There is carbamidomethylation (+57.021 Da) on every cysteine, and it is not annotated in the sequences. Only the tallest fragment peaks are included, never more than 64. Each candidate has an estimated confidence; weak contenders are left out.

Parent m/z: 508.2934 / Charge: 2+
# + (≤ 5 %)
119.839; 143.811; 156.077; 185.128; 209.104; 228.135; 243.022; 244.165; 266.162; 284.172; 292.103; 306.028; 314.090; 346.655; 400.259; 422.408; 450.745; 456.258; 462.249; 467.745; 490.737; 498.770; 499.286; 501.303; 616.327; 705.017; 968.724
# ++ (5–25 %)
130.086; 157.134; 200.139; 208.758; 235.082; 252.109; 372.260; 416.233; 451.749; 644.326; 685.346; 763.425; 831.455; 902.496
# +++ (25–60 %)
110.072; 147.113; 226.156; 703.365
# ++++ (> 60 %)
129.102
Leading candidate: LAKSDEPKK, 99%
Precursor mass error: +1.3 ppm; Explained intensity: 68%; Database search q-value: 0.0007; Taxon: Homo sapiens; Measured neutral mass: 1014.572 Da; Order not shown by the fragments: P7-K8
Annotation: {"147.113": "y1+", "372.260": "y3+", "501.303": "y4+", "616.327": "y5+", "703.365": "y6+", "831.455": "y7+", "416.233": "y7++", "902.496": "y8+", "451.749": "y8++", "185.128": "b2+", "400.259": "b4+", "644.326": "b6+", "129.102": "y1-H2O+", "130.086": "y1-NH3+", "685.346": "y6-H2O+", "157.134": "a2+", "499.286": "parent-H2O++", "200.139": "internal AK", "226.156": "internal PK"}

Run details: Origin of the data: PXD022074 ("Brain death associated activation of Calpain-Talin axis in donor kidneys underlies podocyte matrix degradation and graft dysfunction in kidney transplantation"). Sample: Homo sapiens. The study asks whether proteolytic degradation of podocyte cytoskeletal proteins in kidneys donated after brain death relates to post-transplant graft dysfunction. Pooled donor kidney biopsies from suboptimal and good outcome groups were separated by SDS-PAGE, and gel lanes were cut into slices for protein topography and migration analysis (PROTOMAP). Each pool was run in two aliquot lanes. Experimental condition: run type: fraction series; material: kidney cortex biopsy, pooled; fraction: gel slice 22. The digesting enzyme was trypsin. Data acquired on Q Exactive HF.